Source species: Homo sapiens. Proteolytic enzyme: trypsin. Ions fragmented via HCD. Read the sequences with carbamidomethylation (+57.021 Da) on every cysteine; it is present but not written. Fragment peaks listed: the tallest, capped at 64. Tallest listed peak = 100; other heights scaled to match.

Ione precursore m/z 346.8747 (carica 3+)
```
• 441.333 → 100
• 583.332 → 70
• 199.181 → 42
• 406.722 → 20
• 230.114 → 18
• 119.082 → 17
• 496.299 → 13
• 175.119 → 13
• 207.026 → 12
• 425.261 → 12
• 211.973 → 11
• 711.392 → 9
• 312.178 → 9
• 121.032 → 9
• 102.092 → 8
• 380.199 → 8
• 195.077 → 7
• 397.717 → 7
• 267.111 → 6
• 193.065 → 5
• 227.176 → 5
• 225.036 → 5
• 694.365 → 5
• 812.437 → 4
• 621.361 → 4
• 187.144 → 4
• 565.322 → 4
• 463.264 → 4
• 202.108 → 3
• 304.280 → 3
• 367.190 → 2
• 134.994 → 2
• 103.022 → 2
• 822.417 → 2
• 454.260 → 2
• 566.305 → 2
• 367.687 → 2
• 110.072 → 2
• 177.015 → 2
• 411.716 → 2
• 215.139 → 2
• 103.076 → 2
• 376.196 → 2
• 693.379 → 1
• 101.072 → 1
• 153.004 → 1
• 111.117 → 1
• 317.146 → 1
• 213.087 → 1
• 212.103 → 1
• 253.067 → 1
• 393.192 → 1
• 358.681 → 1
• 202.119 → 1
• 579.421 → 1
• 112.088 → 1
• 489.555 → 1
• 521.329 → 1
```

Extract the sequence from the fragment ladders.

The neutral mass is 1037.602 Da for the 3+ precursor at m/z 346.8747.

y series, reading in from the C-terminus, initial value water plus a proton (19.018):
y1 175.119: +156.101 = R
y2 312.178: +137.059 = H
y3 425.261: +113.083 = L/I
y4 496.299: +71.038 = A
y5 583.332: +87.033 = S
y6 711.392: +128.060 = Q
y7 812.437: +101.045 = T
Beyond the last y ion, up to the whole peptide (MH+): 226.17 = a mass that would fit L/I + L/I

Reading, N- to C-terminus: <226.17>TQSALHR (unresolved stretches are given as masses). Leu and Ile weigh the same, so both are written L.

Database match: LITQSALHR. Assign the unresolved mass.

226.17: LI, 226.168 by calculation
Total: 1037.598 Da calculated, 1037.602 Da from the precursor.

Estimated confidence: firm, 99%
Labelled peaks:
mz,ion
101.072,immonium Q
110.072,immonium H
112.088,immonium R-NH3
175.119,y1
187.144,internal IT-CO
199.181,a2
202.119,internal TQ-CO
212.103,internal TQ-H2O
215.139,internal IT
227.176,b2
230.114,internal TQ
312.178,y2
317.146,internal TQS
397.717,y7-H2O²⁺
406.722,y7²⁺
425.261,y3
454.260,y8-H2O²⁺
463.264,y8²⁺
496.299,y4
565.322,y5-H2O
566.305,y5-NH3
583.332,y5
693.379,y6-H2O
694.365,y6-NH3
711.392,y6
812.437,y7